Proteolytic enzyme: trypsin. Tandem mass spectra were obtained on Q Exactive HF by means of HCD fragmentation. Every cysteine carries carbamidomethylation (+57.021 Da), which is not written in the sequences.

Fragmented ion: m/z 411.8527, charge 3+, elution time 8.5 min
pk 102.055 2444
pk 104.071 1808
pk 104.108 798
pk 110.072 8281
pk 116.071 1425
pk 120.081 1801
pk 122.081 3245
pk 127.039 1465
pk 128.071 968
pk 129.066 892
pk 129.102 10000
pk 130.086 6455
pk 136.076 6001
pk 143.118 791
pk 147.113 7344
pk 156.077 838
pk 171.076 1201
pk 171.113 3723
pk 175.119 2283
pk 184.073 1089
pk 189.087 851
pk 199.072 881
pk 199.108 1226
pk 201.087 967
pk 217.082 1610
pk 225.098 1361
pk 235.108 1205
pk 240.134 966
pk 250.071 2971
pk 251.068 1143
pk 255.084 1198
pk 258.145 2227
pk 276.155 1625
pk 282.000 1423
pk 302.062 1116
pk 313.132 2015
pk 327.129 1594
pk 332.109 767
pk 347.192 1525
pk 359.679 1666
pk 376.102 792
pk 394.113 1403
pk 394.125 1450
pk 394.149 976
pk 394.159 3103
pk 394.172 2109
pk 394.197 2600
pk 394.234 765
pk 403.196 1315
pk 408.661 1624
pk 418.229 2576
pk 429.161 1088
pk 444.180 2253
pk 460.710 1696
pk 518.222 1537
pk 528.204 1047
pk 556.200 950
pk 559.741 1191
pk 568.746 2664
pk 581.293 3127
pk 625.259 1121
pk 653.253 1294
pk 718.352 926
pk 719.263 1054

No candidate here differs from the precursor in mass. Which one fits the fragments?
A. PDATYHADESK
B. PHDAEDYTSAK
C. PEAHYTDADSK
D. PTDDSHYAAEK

D. Matches among the b and y ions: 2 for A, 2 for B, 2 for C and 17 for D.

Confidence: confident, 99%
Annotated peaks: 129.10 -> y_1-18, 110.07 -> immonium H, 147.11 -> y_1, 130.09 -> y_1-17, 136.08 -> immonium Y, 171.11 -> a_2, 581.29 -> y_5, 568.75 -> y_10^2, 418.23 -> y_4, 102.06 -> immonium E, 444.18 -> b_8^2, 258.15 -> y_2-18, 460.71 -> y_8^2, 359.68 -> y_6^2, 276.16 -> y_2, 408.66 -> b_7^2, 217.08 -> int(TD), 327.13 -> b_6^2, 518.22 -> y_9^2, 347.19 -> y_3, 225.10 -> int(SH), 403.20 -> y_7^2, 653.25 -> b_6, 199.11 -> b_2, 235.11 -> int(YA), 559.74 -> y_10-18^2, 625.26 -> a_6, 429.16 -> b_4, 201.09 -> int(AE), 718.35 -> y_6, 199.07 -> int(TD-18), 189.09 -> int(TD-28), 332.11 -> int(TDD)